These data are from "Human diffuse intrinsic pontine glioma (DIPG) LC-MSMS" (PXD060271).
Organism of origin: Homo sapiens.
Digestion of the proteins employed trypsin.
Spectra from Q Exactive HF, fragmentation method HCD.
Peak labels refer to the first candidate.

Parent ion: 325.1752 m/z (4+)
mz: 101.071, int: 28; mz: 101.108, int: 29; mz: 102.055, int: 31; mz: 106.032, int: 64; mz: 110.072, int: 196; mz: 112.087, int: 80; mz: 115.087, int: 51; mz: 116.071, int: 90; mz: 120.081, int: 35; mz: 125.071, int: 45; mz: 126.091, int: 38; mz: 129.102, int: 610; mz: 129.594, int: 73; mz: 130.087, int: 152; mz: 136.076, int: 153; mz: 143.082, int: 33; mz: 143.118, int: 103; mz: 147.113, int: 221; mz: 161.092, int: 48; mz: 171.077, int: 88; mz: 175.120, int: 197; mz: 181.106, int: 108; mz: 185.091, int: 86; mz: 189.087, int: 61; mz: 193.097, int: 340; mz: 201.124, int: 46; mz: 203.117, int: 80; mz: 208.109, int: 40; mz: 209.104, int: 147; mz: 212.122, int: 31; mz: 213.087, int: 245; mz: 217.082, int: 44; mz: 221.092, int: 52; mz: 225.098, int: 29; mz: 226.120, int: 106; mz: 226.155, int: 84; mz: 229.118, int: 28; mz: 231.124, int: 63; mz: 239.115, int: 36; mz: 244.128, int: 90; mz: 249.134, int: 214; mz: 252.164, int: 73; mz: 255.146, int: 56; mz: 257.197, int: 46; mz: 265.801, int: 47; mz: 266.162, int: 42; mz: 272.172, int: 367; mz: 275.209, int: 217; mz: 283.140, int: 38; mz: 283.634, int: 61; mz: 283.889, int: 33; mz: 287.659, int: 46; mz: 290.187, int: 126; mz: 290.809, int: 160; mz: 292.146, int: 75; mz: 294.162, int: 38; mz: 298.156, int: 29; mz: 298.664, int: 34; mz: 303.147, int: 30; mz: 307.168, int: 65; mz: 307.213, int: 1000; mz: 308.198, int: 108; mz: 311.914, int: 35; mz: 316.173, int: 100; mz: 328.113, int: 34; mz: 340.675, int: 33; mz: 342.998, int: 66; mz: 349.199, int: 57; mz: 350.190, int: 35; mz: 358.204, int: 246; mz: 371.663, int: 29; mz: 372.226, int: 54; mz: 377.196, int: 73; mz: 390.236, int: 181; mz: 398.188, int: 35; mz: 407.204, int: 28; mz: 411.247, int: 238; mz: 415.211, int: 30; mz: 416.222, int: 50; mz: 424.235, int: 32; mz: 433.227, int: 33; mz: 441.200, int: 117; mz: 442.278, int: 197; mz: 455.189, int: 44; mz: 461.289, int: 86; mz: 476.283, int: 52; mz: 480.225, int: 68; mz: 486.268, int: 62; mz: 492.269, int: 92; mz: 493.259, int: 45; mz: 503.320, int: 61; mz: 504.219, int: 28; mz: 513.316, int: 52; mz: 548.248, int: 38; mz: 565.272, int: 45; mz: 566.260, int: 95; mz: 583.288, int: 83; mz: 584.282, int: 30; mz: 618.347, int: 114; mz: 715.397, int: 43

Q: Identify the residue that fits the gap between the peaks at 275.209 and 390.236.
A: Gap 115.027: aspartate (D), residue mass 115.027.

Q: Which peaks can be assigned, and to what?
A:
y1	147.113
y2	275.209
y3	390.236
y4	503.320
y4^2+	252.164
y5	618.347
y6	715.397
y6^2+	358.204
b2	266.162
b5	583.288
b5^2+	292.146
b6^2+	340.675
b7^2+	398.188
y1-H2O	129.102
y1-NH3	130.087
y2-H2O	257.197
y2-NH3^2+	129.594
y3-H2O	372.226
y7-NH3^2+	407.204
b2-NH3	249.134
b2-NH3^2+	125.071
b3-H2O	349.199
b4-NH3^2+	226.120
b5-H2O	565.272
b5-NH3	566.260
b5-H2O^2+	283.140
b5-NH3^2+	283.634
a1	101.108
internal-DPD	328.113
internal-DPDI	441.200
internal-HTTD	455.189
immonium H	110.072

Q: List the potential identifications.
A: KHTTDPDIDKK
Estimated probability: 99%